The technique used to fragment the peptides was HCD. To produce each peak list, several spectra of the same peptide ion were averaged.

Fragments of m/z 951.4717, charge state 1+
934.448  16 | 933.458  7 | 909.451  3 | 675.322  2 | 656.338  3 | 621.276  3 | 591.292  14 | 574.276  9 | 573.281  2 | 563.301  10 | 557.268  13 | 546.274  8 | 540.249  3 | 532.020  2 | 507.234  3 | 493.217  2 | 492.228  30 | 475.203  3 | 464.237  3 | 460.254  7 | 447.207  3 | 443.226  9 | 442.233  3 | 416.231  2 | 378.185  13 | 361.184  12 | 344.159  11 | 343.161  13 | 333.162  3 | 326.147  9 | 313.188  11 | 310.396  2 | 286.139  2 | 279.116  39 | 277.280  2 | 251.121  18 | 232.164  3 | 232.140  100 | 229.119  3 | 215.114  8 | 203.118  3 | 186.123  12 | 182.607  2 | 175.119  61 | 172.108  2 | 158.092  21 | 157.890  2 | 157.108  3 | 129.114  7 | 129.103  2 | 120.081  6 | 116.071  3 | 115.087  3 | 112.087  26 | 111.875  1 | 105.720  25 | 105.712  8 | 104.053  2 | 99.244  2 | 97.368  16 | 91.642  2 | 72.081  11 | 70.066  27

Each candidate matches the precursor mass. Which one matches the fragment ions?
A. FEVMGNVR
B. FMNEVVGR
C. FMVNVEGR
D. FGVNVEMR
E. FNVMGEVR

C

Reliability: 0.99
Annotation: imm. V = 72.081, imm. M = 104.053, imm. R-NH3 = 112.087, imm. F = 120.081, imm. R = 129.114, y1-H2O = 157.108, y1 = 175.119, int(VE) = 229.119, y2 = 232.140, a2 = 251.121, b2 = 279.116, int(VEG) = 286.139, int(VNV) = 313.188, int(NVE) = 343.161, y3 = 361.184, b3 = 378.185, y4-H2O = 442.233, y4-NH3 = 443.226, y4 = 460.254, a4 = 464.237, b4-NH3 = 475.203, b4 = 492.228, y5-NH3 = 557.268, a5 = 563.301, b5-H2O = 573.281, b5 = 591.292, y6-NH3 = 656.338, precursor-H2O = 933.458, precursor-NH3 = 934.448